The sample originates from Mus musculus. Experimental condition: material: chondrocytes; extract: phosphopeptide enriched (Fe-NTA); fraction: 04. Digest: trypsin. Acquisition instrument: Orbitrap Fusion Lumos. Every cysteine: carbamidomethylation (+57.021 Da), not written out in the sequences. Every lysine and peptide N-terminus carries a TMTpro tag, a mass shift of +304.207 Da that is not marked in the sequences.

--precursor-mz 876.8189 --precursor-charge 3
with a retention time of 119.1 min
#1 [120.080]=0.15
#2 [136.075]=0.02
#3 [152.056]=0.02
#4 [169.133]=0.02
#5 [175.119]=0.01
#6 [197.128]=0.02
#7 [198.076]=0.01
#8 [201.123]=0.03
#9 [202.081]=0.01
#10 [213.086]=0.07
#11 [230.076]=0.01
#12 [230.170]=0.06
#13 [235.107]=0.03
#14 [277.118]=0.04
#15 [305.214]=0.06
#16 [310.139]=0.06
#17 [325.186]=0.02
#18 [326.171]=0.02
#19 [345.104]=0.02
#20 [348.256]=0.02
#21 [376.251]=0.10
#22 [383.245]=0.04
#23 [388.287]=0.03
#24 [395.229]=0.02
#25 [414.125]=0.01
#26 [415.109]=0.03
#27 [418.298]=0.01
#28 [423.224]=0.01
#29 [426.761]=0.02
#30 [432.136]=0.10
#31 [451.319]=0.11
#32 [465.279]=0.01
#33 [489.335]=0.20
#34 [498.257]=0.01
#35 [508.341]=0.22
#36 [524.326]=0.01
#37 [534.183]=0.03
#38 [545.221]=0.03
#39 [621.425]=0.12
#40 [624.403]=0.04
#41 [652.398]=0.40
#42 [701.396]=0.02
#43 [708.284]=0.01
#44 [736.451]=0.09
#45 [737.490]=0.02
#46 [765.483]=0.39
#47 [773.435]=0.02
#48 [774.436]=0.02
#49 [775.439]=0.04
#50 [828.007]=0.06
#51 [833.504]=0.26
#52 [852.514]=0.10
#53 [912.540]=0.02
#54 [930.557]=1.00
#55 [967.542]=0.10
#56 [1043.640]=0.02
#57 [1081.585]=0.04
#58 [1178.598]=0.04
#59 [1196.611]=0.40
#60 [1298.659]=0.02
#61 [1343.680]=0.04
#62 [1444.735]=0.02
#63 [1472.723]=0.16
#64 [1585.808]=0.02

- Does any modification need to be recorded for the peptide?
  Modifications to report: none.

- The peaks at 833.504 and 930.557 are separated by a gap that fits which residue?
  Taking the difference yields 97.053, in agreement with proline (P), residue mass 97.053.

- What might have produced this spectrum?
    ALYLSDNDFEILPPDIGK (confident)

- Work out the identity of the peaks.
  y6: 930.557
b3: 652.398
b8: 1196.611
b4: 765.483
y5: 833.504
y2: 508.341
b2: 489.335
b10: 1472.723
F immonium: 120.080
y3: 621.425
y1: 451.319
b1: 376.251
b6: 967.542
int(SDND): 432.136
b5: 852.514
y4: 736.451
int(PD): 213.086
int(PPD): 310.139
intact tag: 305.214
b9: 1343.680
int(FE): 277.118
a3: 624.403
b7: 1081.585
b8-H2O: 1178.598
int(LS): 201.123
int(DND): 345.104
int(PDI): 326.171
b11: 1585.808
Y immonium: 136.075
y11++: 774.436
y7: 1043.640
a10: 1444.735
a1: 348.256
y6-H2O: 912.540
a4: 737.490
int(DN): 230.076
int(LPPD): 423.224
int(DN-CO): 202.081

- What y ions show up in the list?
  y1, y2, y3, y4, y5, y6, y7 and y11.

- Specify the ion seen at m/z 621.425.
  For m/z 621.425, the assignment is y3: the last 3 residues (IGK), charge 1+.

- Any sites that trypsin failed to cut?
  No missed cleavages.